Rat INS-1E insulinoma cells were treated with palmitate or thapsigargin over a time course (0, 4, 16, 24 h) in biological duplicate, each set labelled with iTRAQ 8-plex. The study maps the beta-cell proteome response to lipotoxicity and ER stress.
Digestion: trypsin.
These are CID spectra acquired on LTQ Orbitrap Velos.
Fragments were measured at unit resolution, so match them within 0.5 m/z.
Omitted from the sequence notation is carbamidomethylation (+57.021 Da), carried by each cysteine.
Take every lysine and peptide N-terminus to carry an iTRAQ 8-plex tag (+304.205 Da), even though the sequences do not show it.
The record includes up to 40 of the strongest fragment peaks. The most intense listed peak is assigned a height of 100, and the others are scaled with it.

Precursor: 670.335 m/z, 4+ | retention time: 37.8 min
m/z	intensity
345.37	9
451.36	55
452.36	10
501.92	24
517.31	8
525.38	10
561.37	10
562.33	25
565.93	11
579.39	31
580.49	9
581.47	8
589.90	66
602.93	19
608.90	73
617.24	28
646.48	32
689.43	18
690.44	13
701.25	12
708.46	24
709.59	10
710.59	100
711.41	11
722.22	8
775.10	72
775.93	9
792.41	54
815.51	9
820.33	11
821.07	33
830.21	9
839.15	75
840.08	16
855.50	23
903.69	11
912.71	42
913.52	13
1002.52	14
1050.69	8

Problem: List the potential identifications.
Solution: RLDGESSELQEQM[Oxidation]M[Oxidation]EQK, 0.99

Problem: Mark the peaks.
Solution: 451.36 y1 | 579.39 y2 | 708.46 y3 | 855.50 y4 | 1002.52 y5 | 501.92 y5^2 | 565.93 y6^2 | 815.51 y10^2 | 689.43 b3 | 345.37 b3^2 | 525.38 b7^2 | 589.90 b8^2 | 646.48 b9^2 | 710.59 b10^2 | 775.10 b11^2 | 839.15 b12^2 | 912.71 b13^2 | 1050.69 b15^2 | 561.37 y2-H2O | 562.33 y2-NH3 | 903.69 b13-H2O^2 | 452.36 y1 M+1 | 580.49 y2 M+1 | 709.59 y3 M+1

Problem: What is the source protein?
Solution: Myosin heavy chain 14 (Myh14, A0A8I6A9A3, Rattus norvegicus), residues 1121 to 1137.

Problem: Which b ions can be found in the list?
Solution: b3, b7, b8, b9, b10, b11, b12, b13 and b15.

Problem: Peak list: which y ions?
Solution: y1, y2, y3, y4, y5, y6 and y10.

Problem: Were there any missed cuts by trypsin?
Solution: The count is 1, after R1.